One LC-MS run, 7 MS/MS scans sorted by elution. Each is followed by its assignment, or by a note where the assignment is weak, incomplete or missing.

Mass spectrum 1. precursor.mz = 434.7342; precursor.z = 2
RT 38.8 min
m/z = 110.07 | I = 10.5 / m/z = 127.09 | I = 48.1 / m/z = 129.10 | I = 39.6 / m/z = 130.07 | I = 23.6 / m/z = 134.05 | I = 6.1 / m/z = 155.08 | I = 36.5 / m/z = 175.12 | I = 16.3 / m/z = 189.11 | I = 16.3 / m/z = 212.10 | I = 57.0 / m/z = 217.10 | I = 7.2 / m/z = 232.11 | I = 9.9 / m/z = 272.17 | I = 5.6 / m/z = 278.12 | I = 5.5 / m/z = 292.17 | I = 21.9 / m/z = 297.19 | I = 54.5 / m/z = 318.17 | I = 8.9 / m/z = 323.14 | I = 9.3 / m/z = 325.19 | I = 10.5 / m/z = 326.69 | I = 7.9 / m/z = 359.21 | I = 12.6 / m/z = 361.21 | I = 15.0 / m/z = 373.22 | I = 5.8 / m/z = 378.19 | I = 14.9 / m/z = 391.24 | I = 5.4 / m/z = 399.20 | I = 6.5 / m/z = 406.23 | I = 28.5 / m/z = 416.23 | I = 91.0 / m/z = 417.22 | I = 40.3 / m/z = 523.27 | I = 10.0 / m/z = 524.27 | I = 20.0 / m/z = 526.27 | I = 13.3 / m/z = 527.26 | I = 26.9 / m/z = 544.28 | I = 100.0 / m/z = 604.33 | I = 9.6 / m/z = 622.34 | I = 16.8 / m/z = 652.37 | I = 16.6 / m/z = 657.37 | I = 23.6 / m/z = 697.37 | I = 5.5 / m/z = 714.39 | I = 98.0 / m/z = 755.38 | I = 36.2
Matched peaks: y(5) 544.28; y(7) 714.39; y(4) 416.23; b(3) 212.10; a(4) 297.19; a(2) 127.09; b(2) 155.08; y(8)++ 406.23; y(5)-NH3 527.26; y(6) 657.37; y(1) 175.12; y(5)-H2O 526.27; y(3) 359.21; b(4) 325.19; y(4)-NH3 399.20; y(7)-NH3 697.37
Interpretation: GPGLQGPSR [0.99]
Elemental formula: C36H61N13O12; Backbone bonds with an ion: 7 of 8; Termini: one end was not made by the enzyme; Order taken from the database: P7-S8

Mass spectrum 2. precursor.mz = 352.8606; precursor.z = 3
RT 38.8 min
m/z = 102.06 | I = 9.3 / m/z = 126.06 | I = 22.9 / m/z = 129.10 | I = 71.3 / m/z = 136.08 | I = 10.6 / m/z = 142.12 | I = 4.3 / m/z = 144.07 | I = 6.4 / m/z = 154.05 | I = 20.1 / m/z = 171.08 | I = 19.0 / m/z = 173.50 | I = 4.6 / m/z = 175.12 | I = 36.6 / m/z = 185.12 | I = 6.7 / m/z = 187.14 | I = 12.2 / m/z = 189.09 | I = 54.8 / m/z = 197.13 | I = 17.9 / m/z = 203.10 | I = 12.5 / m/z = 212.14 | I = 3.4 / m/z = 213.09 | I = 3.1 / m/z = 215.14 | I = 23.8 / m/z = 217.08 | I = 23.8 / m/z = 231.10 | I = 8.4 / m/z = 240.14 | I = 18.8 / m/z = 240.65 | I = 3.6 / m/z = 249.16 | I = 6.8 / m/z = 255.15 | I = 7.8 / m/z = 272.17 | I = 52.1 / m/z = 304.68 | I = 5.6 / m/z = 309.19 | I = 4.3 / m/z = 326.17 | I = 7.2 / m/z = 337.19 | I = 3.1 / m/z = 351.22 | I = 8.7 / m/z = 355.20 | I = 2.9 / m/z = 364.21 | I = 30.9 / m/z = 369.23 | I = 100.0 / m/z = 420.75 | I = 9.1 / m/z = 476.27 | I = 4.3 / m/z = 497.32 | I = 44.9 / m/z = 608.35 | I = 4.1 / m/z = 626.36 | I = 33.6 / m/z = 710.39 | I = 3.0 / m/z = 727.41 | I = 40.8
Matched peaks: y(3) 369.23; a(2) 189.09; y(2) 272.17; y(4) 497.32; y(6) 727.41; y(1) 175.12; y(5) 626.36; y(6)++ 364.21; internal IT 215.14; b(2) 217.08; internal IT-H2O 197.13; internal TE-CO 203.10; internal IT-CO 187.14; E immonium 102.06; y(7)++ 420.75; y(3)-H2O 351.22; internal TE 231.10; y(2)-NH3 255.15; y(4)++ 249.16; y(3)++ 185.12; y(5)-H2O++ 304.68; y(8)-H2O++ 476.27; y(5)-H2O 608.35; y(4)-NH3++ 240.65; internal TE-H2O 213.09; y(6)-NH3 710.39; y(6)-H2O++ 355.20
Interpretation: SEITEKPPR [0.99]
Elemental formula: C45H77N13O16; Backbone bonds with an ion: 7 of 8; Termini: one end was not made by the enzyme; Order taken from the database: S1-E2

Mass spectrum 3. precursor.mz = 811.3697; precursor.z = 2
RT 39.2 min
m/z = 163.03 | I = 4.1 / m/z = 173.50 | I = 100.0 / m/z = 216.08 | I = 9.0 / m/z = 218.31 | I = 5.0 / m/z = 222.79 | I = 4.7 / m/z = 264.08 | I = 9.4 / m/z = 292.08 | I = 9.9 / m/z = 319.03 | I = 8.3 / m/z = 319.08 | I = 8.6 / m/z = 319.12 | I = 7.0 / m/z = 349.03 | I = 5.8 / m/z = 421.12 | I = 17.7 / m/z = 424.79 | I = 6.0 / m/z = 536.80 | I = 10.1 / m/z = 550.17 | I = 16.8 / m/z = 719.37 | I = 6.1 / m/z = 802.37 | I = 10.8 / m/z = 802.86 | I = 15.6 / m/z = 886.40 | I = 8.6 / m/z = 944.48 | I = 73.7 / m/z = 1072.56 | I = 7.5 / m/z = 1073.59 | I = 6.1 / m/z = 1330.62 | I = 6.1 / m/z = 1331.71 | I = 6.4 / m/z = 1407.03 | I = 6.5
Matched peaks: y(8) 944.48; b(3) 421.12; b(4) 550.17; precursor-NH3++ 802.86; precursor-H2O++ 802.37; y(9)++ 536.80; b(2) 292.08; a(2) 264.08; y(9) 1072.56; y(6) 719.37
Interpretation: C[+57.0215]MEEKPQEVQTSR [0.90]
Elemental formula: C64H108N20O25S2; Backbone bonds with an ion: 5 of 12; Termini: one end was not made by the enzyme; Order taken from the database: C1-M2, P6-Q7, E8-R13

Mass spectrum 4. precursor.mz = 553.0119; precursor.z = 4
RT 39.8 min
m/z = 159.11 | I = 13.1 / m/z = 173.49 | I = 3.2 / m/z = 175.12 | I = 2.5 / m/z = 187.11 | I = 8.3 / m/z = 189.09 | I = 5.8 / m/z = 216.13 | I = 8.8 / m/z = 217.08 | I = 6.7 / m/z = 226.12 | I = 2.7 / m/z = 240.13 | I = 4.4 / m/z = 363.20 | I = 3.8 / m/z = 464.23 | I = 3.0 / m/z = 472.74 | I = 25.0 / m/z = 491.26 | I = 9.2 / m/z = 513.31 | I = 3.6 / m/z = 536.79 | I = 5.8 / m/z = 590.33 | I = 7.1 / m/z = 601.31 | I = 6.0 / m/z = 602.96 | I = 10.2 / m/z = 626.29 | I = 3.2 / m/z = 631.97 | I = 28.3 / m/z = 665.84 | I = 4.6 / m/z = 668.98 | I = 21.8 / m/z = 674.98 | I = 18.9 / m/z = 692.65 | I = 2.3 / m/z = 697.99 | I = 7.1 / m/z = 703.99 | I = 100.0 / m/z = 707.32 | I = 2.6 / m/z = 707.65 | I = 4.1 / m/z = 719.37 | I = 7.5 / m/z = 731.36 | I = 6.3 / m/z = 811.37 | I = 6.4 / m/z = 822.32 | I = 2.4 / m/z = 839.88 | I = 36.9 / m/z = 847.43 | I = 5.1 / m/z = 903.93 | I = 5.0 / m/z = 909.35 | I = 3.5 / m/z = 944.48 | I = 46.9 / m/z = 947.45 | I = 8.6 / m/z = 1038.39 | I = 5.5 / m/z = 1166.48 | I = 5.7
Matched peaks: y(18)+++ 703.99; y(8) 944.48; y(14)++ 839.88; y(16)+++ 631.97; y(8)++ 472.74; y(17)+++ 674.98; a(2) 159.11; y(15)+++ 602.96; y(4) 491.26; internal SK 216.13; y(16)++ 947.45; b(2) 187.11; y(6) 719.37; y(5) 590.33; internal SE 217.08; y(13)++ 811.37; y(12)++ 731.36; y(10)++ 601.31; y(9)++ 536.79; internal TS 189.09; y(7) 847.43; y(15)++ 903.93; y(11)++ 665.84; y(3) 363.20; y(8)-NH3++ 464.23; internal PQ 226.12; y(1) 175.12
Interpretation: VSESKGC[+57.0215]MEEKPQEVQTSR [0.99]
Elemental formula: C88H149N27O35S2; Backbone bonds with an ion: 17 of 18; Termini: one end was not made by the enzyme; Order taken from the database: T17-S18

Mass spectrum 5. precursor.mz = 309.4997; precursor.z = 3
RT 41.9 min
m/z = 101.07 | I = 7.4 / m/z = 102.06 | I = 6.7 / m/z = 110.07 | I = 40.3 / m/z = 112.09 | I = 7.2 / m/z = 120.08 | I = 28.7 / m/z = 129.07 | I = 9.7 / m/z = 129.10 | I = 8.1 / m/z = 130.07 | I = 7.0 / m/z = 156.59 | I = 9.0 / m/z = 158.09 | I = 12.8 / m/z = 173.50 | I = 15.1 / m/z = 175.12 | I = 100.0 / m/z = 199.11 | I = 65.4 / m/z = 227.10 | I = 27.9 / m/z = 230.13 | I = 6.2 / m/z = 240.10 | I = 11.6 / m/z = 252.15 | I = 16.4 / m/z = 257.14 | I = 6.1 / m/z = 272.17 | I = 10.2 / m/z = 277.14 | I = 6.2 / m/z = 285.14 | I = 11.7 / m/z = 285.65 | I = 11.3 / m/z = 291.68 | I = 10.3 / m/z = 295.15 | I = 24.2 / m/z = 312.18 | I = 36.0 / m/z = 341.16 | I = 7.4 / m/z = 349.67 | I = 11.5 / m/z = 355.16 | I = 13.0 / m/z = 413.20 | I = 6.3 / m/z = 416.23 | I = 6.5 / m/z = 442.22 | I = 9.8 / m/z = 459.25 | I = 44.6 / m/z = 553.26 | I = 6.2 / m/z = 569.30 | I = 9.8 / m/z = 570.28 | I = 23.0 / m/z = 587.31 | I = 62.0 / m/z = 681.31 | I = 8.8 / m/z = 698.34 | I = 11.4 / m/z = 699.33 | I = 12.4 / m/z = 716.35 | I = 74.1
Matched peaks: y(1) 175.12; y(5) 716.35; internal PE-CO 199.11; y(4) 587.31; y(3) 459.25; H immonium 110.07; y(2) 312.18; F immonium 120.08; internal PE 227.10; y(2)-NH3 295.15; y(4)-NH3 570.28; internal PEQ 355.16; y(1)-NH3 158.09; y(5)-NH3 699.33; internal FH 285.14; y(5)-H2O++ 349.67; y(5)-H2O 698.34; y(4)-NH3++ 285.65; y(4)-H2O 569.30; y(3)-NH3 442.22; y(2)++ 156.59; Q immonium 101.07; R-NH3 immonium 112.09; E immonium 102.06; internal QFH 413.20; y(3)++ 230.13; internal FH-CO 257.14
Interpretation: LPEQFHR [0.99]
Elemental formula: C42H63N13O11; Backbone bonds with an ion: 5 of 6; Termini: one end was not made by the enzyme; Order taken from the database: L1-P2

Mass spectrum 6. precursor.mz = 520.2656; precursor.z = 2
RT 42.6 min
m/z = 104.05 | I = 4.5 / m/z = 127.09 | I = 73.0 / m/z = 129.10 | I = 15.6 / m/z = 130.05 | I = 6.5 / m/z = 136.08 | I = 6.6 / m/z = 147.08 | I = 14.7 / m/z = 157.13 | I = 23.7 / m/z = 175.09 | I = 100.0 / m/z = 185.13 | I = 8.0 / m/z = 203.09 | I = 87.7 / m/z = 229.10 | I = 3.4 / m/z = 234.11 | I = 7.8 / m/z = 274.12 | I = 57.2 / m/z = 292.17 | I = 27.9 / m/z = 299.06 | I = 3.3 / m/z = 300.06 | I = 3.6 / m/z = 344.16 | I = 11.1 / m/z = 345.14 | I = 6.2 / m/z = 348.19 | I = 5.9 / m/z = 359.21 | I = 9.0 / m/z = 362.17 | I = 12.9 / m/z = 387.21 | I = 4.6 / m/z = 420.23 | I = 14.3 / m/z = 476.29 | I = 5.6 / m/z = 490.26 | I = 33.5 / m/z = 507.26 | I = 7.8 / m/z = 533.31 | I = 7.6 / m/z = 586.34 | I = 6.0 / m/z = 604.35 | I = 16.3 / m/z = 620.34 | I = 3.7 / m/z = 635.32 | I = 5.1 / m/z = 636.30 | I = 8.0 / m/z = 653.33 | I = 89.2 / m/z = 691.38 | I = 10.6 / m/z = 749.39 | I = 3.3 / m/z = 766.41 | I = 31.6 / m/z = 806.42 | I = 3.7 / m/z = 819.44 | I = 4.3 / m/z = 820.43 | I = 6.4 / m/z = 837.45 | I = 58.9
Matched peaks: a(2) 175.09; y(5) 653.33; b(2) 203.09; y(7) 837.45; b(3) 274.12; y(4) 490.26; y(6) 766.41; internal YK 292.17; internal AI-CO 157.13; y(1) 147.08; internal YKQ 420.23; y(3) 362.17; y(3)-H2O 344.16; a(4) 359.21; internal AI 185.13; y(5)-NH3 636.30; y(2) 234.11; internal YKQS 507.26; internal IYKQ 533.31; Y immonium 136.08; y(1)-NH3 130.05; y(7)-NH3 820.43; y(3)-NH3 345.14; internal AIY 348.19; internal AIYK 476.29; y(5)-H2O 635.32; b(4) 387.21; M immonium 104.05; y(7)-H2O 819.44; b(7) 806.42; y(6)-NH3 749.39
Interpretation: AMAIYKQSQ [0.99]
Elemental formula: C45H74N12O14S; Backbone bonds with an ion: 7 of 8; Termini: one end was not made by the enzyme; Order taken from the database: A1-M2

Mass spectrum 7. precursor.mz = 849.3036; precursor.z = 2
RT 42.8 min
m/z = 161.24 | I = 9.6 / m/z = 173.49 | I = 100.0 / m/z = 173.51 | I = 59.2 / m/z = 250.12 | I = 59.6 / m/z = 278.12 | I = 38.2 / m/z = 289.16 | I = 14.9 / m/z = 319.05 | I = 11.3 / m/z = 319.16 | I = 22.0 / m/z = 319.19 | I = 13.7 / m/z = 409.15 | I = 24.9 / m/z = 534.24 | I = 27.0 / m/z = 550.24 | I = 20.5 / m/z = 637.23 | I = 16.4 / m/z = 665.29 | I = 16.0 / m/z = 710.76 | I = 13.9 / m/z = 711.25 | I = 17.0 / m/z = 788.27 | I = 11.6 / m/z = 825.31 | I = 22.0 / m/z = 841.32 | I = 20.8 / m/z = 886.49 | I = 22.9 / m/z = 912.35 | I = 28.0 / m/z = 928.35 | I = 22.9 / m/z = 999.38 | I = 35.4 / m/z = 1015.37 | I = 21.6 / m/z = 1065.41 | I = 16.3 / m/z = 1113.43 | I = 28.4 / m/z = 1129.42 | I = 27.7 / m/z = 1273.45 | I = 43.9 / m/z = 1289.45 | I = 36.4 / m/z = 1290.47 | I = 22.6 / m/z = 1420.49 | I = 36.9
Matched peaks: a(2) 250.12; b(2) 278.12; y(12) 1420.49; y(11) 1289.45; y(10) 1129.42; y(5) 534.24; b(3) 409.15; y(8) 928.35; y(9) 1015.37; y(7) 841.32; y(2) 289.16; y(12)++ 710.76
Interpretation: NYMC[+57.0215]NSSC[+57.0215]M[+15.9949]GGMNR [0.45]; alternatively NYMC[+57.0215]NSSC[+57.0215]MGGM[+15.9949]NR [0.45]; alternatively NYM[+15.9949]C[+57.0215]NSSC[+57.0215]MGGMNR [0.05]

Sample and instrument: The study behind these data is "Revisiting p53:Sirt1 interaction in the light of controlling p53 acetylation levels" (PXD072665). This sample is of Homo sapiens origin. The study examines how the deacetylase Sirt1 binds and deacetylates the tumor suppressor p53, using recombinant proteins expressed in E. coli. Acetylated and non-acetylated p53 variants (monomeric, dimeric, tetrameric) were incubated with Sirt1 and analysed by native MS, time-resolved deacetylation LC-MS and DSBU cross-linking MS. Protease for the digest: trypsin. Frag. method: HCD.